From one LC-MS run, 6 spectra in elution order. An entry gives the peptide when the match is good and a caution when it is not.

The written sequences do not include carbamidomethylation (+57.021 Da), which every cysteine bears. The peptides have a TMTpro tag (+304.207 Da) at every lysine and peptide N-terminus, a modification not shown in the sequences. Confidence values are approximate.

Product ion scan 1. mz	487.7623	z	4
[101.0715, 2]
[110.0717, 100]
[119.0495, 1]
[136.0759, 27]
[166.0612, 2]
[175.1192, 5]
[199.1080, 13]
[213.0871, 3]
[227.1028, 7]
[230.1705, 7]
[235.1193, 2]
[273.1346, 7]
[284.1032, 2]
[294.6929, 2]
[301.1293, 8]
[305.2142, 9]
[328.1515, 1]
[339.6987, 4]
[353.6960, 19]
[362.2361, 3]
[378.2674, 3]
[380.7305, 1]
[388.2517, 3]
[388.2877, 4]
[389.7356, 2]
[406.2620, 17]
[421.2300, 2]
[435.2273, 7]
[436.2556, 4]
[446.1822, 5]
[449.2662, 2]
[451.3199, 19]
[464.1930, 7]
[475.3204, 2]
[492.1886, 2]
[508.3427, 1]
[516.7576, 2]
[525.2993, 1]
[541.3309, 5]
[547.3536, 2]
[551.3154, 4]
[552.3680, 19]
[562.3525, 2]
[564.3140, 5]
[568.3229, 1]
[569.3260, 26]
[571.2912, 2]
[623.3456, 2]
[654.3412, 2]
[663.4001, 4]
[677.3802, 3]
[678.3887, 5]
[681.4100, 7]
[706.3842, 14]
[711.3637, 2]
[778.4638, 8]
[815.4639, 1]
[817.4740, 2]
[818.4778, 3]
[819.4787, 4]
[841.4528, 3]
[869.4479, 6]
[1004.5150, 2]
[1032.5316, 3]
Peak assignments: y1 = 451.3199 | y2 = 552.3680 | y3 = 681.4100 | y4 = 778.4638 | y4^2 = 389.7356 | b1 = 406.2620 | b2 = 569.3260 | b3 = 706.3842 | b3^2 = 353.6960 | b4 = 869.4479 | b4^2 = 435.2273 | b5^2 = 516.7576 | y3-18 = 663.4001 | y4-18^2 = 380.7305 | b2-18 = 551.3154 | a1 = 378.2674 | a2 = 541.3309 | a3 = 678.3887 | a4 = 841.4528 | int PE-28 = 199.1080 | int PE = 227.1028 | int HP = 235.1193 | int YH-28 = 273.1346 | int YH = 301.1293 | int PET = 328.1515 | int YHY = 464.1930 | imm. H = 110.0717 | imm. Y = 136.0759 | tag ion = 305.2142
Interpretation: TYHYYHPETK as its M+1 isotope
Match confidence: secure
Competing matches: -
Formula: C79[13C]14H133N17[15N]4O24
Matched intensity: 79%
Cleavages seen: 9 of 9

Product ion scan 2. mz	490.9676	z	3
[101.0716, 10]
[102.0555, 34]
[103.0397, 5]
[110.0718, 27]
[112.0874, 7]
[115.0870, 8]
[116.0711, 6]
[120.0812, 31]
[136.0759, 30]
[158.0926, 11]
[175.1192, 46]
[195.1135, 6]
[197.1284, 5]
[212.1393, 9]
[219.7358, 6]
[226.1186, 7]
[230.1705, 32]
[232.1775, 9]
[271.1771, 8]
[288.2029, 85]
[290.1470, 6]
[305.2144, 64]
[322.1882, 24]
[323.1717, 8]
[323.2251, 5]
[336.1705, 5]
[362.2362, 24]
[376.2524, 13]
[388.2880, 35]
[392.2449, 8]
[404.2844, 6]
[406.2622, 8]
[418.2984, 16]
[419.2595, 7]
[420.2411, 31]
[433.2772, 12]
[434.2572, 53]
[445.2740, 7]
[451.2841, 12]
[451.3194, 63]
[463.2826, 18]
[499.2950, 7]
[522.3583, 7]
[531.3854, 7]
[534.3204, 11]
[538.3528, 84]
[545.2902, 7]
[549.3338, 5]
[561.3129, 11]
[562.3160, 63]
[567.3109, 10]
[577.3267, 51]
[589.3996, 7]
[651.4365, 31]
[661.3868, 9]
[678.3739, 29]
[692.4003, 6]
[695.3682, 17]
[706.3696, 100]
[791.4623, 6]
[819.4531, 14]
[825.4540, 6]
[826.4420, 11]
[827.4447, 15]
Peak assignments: y1 = 451.3194 | y2 = 538.3528 | y3 = 651.4365 | b1 = 362.2362 | b2 = 463.2826 | b3 = 577.3267 | b4 = 706.3696 | b5 = 819.4531 | b2-18 = 445.2740 | a3 = 549.3338 | a4 = 678.3739 | a5 = 791.4623 | imm. E = 102.0555 | tag ion = 305.2144
Interpretation: GTNEIISK as its M+1 isotope
Match confidence: secure
Competing matches: -
Formula: C52[13C]14H114N12[15N]4O20
Matched intensity: 40%
Cleavages seen: 7 of 7

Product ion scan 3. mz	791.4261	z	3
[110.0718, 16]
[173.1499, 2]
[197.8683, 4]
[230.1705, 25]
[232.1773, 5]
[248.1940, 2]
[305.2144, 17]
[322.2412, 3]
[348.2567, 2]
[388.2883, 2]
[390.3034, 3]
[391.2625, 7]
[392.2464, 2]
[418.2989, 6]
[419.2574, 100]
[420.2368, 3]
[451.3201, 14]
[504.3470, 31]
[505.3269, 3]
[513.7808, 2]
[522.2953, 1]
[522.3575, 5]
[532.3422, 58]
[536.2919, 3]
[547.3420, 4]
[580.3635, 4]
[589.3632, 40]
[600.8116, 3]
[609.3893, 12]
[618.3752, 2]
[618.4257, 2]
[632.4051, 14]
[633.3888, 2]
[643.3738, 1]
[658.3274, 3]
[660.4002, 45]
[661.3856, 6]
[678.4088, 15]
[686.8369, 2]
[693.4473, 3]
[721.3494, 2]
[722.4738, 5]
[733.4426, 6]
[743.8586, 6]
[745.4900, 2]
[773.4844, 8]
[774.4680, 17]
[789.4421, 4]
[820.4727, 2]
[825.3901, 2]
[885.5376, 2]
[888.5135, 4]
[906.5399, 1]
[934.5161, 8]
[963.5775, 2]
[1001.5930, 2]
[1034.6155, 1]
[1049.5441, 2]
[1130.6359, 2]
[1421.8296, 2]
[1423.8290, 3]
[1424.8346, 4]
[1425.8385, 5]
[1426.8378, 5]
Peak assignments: y1 = 451.3201 | y2 = 522.3575 | y3 = 609.3893 | y4 = 722.4738 | y5 = 885.5376 | b1 = 392.2464 | b2 = 505.3269 | b4 = 733.4426 | b5 = 820.4727 | b6 = 934.5161 | b7^2 = 536.2919 | b8^2 = 600.8116 | b9^2 = 658.3274 | b10^2 = 686.8369 | b11^2 = 743.8586 | b12^2 = 825.3901 | y2-18 = 504.3470 | imm. H = 110.0718 | tag ion = 305.2144
Interpretation: SLLDSNHEDGNYISAK as its M+1 isotope
Match confidence: probable
Competing matches: -
Formula: C90[13C]14H165N23[15N]4O35
Matched intensity: 24%
Cleavages seen: 14 of 15

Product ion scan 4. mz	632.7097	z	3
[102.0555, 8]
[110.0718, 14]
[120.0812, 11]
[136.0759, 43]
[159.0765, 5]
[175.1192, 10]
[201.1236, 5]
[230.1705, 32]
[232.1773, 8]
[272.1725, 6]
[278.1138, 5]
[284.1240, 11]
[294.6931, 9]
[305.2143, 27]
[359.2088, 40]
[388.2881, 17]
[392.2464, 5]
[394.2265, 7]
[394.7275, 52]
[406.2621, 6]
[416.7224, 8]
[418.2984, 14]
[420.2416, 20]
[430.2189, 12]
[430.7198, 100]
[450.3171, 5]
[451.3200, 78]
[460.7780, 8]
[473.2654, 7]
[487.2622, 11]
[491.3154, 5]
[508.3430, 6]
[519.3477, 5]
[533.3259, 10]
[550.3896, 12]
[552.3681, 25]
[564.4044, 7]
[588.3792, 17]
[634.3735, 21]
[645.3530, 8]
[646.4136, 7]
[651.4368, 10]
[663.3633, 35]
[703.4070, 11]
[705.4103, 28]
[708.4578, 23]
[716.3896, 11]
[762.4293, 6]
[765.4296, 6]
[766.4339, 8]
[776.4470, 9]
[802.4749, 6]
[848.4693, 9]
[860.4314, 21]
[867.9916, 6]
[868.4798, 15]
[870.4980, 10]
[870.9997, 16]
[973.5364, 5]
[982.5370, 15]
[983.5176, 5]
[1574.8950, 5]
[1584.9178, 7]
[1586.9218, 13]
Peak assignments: y1 = 175.1192 | y2 = 272.1725 | y5^2 = 460.7780 | b1 = 420.2416 | b2 = 533.3259 | b3 = 646.4136 | a1 = 392.2464 | imm. E = 102.0555 | tag ion = 305.2143
Interpretation: DLLTLDEKSPR as its M+1 isotope
Match confidence: favoured
Competing matches: -

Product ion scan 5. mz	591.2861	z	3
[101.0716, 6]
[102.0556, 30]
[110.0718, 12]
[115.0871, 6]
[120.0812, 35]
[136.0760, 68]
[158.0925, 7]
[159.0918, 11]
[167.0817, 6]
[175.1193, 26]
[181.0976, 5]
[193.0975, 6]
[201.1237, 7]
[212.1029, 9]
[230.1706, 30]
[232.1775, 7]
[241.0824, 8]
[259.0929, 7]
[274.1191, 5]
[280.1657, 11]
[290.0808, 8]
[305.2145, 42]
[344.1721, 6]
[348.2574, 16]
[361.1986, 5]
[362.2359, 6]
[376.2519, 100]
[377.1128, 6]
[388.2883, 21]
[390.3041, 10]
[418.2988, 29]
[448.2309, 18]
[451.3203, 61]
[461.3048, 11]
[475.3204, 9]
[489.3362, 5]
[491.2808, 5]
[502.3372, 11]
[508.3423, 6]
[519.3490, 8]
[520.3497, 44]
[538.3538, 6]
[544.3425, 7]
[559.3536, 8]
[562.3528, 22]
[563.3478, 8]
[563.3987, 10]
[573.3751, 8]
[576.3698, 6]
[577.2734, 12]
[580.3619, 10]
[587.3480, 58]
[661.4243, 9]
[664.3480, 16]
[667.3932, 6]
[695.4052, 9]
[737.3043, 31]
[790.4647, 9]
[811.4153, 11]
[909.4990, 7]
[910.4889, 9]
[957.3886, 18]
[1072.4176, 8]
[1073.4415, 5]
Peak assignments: y1 = 175.1193 | y2 = 361.1986 | y3 = 448.2309 | y4 = 577.2734 | y5 = 737.3043 | y7 = 957.3886 | y8 = 1072.4176 | b1 = 376.2519 | b3 = 587.3480 | y1-17 = 158.0925 | y2-17 = 344.1721 | a1 = 348.2574 | a3 = 559.3536 | int CES = 377.1128 | imm. E = 102.0556 | imm. Y = 136.0760 | imm. W = 159.0918 | tag ion = 305.2145
Interpretation: APNLN[+0.9840]GYCESWR
Match confidence: secure
Competing matches: -
Formula: C71[13C]7H115N19[15N]2O24S
Precursor error: +2.5 ppm
Matched intensity: 46%
Cleavages seen: 9 of 11

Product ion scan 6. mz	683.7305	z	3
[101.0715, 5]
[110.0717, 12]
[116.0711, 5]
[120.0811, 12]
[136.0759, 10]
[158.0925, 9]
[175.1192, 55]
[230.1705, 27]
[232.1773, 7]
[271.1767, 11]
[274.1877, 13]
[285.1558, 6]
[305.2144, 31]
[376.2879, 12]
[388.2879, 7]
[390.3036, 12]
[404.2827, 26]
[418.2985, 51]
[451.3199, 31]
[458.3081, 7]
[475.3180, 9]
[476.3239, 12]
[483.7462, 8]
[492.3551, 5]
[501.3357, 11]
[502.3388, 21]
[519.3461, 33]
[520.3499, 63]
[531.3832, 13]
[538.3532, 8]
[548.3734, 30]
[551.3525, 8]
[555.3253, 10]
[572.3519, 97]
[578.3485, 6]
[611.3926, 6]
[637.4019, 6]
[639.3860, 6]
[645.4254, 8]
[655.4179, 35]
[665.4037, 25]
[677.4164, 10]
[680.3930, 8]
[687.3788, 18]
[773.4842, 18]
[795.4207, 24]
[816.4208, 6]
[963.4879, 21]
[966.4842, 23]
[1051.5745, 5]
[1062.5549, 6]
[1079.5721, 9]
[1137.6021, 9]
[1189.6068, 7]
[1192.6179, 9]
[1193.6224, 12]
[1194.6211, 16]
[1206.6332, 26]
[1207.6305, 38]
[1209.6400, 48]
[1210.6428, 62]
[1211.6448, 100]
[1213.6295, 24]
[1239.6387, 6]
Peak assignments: y1 = 451.3199 | y2 = 548.3734 | b1 = 418.2985 | b2 = 531.3832 | b3 = 645.4254 | b4 = 773.4842 | a1 = 390.3036 | imm. Q = 101.0715 | tag ion = 305.2144
Interpretation: LINQLAEGNDQPK as its M+1 isotope
Match confidence: uncertain
Competing matches: -

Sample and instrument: Derived from Arabidopsis thaliana. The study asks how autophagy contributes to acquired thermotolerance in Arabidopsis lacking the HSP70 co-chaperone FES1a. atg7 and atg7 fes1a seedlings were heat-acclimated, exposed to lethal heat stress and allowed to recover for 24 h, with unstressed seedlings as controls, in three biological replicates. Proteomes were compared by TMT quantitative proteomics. Sample details: material: seedlings; medium: MS solid medium. Protease used: trypsin. Spectra were recorded on Q Exactive HF using HCD fragmentation.